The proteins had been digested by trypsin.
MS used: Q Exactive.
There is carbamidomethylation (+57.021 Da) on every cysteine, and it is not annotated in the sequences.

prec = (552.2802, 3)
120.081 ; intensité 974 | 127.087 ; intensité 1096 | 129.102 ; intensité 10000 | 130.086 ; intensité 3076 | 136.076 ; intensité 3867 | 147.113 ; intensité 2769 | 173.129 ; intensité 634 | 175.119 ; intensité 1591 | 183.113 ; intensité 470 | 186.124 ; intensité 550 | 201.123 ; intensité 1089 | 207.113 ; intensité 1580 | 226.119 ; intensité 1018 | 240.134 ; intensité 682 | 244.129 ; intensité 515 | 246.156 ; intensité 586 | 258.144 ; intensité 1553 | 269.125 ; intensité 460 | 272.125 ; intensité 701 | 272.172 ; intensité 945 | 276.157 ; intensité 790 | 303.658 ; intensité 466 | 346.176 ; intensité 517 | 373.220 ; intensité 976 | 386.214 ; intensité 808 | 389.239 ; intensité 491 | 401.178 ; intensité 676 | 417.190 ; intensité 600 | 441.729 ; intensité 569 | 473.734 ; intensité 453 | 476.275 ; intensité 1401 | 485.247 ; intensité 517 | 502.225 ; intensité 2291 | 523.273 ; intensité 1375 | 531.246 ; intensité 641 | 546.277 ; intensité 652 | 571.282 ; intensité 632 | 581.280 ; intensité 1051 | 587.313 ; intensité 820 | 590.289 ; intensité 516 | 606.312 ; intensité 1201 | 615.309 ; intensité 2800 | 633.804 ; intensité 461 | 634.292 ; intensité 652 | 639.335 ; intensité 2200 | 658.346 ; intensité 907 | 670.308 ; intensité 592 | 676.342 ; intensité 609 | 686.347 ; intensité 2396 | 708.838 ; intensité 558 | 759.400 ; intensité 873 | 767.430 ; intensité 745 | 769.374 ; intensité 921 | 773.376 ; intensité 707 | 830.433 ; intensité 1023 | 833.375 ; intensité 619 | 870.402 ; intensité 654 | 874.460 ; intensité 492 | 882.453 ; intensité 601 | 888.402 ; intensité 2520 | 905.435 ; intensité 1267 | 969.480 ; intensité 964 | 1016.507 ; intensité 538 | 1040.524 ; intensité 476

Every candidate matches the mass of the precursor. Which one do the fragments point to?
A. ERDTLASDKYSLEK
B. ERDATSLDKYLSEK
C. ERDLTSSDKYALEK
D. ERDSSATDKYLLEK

The answer is ERDTLASDKYSLEK, option A. Matches (b and y ions) = 20 for A, 12 for B, 8 for C and 5 for D.

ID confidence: secure
Peaks accounted for: 147.11 y1, 276.16 y2, 389.24 y3, 476.28 y4, 639.34 y5, 767.43 y6, 882.45 y7, 441.73 y7²⁺, 969.48 y8, 485.25 y8²⁺, 1040.52 y9, 401.18 b3, 502.23 b4, 615.31 b5, 686.35 b6, 773.38 b7, 888.40 b8, 1016.51 b9, 590.29 b10²⁺, 633.80 b11²⁺, 129.10 y1-H2O, 130.09 y1-NH3, 258.14 y2-H2O, 676.34 y12-H2O²⁺, 269.13 b2-NH3, 870.40 b8-H2O, 581.28 b10-H2O²⁺, 587.31 a5, 546.28 parent-H2O³⁺, 173.13 internal SL-CO, 183.11 internal SL-H2O, 201.12 internal SL, 244.13 internal DK, 136.08 imm(Y)